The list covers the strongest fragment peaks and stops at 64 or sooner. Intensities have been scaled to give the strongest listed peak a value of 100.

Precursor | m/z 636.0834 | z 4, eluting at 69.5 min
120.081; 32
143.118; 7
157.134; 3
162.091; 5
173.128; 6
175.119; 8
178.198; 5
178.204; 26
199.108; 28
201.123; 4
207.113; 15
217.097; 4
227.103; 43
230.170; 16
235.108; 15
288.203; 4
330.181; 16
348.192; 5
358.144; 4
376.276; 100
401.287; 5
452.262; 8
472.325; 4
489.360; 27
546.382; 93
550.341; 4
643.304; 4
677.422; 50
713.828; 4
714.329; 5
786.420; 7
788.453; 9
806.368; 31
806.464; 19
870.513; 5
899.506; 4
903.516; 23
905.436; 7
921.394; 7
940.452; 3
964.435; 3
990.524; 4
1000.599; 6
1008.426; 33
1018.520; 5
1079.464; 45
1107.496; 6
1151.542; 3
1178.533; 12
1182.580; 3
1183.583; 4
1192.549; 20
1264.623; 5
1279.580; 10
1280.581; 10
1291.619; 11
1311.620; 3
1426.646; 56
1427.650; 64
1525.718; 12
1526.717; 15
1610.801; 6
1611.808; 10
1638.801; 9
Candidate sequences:
1. FSIASDYRLEEDVLPEMGIK[TMT6plex] (confident)
PTMs: a TMT 6/10/11-plex tag on K20 | Elemental formula: C111[13C]4H182N25[15N]O36S | Monoisotopic mass: 2540.3035 Da | Precursor error: +0.4 ppm | Matched intensity: 70% | Bond coverage: 13 of 19 | Source protein: Serine (or cysteine) peptidase inhibitor, clade A, member 3K (Serpina3k, A0A0R4J0I1) | Measured neutral mass: 2540.304 Da
Assignments: y1 at 376.276; y3 at 546.382; b12 isotope at 1427.650; b12 at 1426.646; y4 at 677.422; PE internal at 227.103; immonium F at 120.081; PE-CO internal at 199.108; y2 at 489.360; y6 at 903.516; y5 at 806.464; b3-H2O at 330.181; whole tag at 230.170; b13 isotope at 1526.717; b2 at 235.108; a2 at 207.113; b13 at 1525.718; a14 isotope at 1611.808; y5-H2O at 788.453; b14 at 1638.801; y6++ at 452.262; SI-CO internal at 173.128; a14 at 1610.801; b3 at 348.192; b12++ isotope at 714.329; b12++ at 713.828; SI internal at 201.123; b2-H2O at 217.097; b10 isotope at 1183.583; PEM internal at 358.144; b10 at 1182.580; b11 at 1311.620; b8 at 940.452

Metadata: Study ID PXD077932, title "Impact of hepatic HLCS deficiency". The origin of the sample is Mus musculus. The digestion used trypsin. The measurements used Orbitrap Fusion Lumos as the mass spectrometer and HCD for fragmentation.